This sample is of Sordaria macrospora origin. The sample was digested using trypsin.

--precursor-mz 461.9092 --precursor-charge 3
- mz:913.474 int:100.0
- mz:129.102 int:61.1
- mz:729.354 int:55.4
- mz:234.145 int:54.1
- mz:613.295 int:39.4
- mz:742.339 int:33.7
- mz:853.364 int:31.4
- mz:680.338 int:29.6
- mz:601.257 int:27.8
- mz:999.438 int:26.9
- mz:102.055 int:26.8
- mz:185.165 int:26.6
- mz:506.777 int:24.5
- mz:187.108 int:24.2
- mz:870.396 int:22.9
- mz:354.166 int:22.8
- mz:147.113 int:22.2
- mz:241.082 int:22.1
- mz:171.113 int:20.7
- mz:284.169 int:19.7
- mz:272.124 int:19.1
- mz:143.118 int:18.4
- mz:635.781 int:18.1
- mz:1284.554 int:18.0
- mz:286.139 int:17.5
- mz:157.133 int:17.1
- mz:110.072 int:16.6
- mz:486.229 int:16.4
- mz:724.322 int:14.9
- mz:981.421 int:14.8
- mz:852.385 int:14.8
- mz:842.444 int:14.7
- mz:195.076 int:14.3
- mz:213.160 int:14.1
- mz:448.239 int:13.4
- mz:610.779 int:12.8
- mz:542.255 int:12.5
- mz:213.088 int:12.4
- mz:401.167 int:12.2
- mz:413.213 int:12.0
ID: EELVALKDHDSK - very high, 99%
Mods: none
Theoretical neutral mass: 1382.7042 Da
Precursor mass error: +1.2 ppm
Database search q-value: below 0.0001
Taxon: Sordaria macrospora
Stretches of unproven order: E1-L3, H9-D10
Fragment matches:
913.474: y8
129.102: y1-H2O
729.354: y6
234.145: y2
601.257: y5
102.055: a1
185.165: int(LV-CO)
506.777: y9^2
354.166: b3-H2O
147.113: y1
241.082: b2-H2O
110.072: Imm-H
486.229: y4
842.444: y7
213.160: int(LV)
448.239: y8-H2O^2
413.213: y7-NH3^2
Likely co-fragmented peptide: IGDVEQEAEEHK/3 at m/z 461.88, with b2 171.113, y2 284.169, b3 286.139, y4 542.255, y5 613.295, y6 742.339, y7 870.396, y8 999.438